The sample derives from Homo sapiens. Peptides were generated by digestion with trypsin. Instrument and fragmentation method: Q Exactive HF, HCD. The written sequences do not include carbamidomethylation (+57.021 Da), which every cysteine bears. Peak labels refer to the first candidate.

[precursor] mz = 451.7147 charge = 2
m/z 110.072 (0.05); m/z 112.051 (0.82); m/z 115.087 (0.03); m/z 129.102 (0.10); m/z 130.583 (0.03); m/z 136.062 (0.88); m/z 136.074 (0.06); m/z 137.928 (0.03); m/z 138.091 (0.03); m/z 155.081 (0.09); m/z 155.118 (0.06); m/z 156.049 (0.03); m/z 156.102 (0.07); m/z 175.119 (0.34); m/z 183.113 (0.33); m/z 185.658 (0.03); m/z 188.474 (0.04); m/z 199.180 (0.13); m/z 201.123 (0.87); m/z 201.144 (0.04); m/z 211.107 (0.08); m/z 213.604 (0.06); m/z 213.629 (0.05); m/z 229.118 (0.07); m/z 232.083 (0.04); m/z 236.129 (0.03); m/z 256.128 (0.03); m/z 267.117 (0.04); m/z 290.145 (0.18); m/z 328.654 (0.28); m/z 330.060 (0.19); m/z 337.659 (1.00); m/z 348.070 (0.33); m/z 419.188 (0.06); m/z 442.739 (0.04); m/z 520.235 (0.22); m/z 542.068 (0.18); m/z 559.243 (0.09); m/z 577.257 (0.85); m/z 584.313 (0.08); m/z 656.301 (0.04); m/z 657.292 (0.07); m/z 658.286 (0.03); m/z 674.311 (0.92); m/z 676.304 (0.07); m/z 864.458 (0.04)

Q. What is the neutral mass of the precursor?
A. Multiplying (m/z − 1.00728) by 2 gives a neutral mass of 901.415 Da.

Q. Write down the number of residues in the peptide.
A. Peptide length = 8 residues.

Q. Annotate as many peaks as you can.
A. y1+ 175.119, y2+ 290.145, y3+ 419.188, y4+ 520.235, y5+ 577.257, y6+ 674.311, y6++ 337.659, b2+ 229.118, y5-H2O+ 559.243, y6-H2O+ 656.301, y6-H2O++ 328.654, b2-H2O+ 211.107, a2+ 201.123, int PG 155.081, int PGT 256.128

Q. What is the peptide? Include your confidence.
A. EVPGTEDR, confident, 99%

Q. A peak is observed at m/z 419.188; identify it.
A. Ion y3+ is the peak at m/z 419.188: the last 3 residues (EDR), charge 1+.

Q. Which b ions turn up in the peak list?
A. b2.

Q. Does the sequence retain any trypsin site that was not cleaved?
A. None.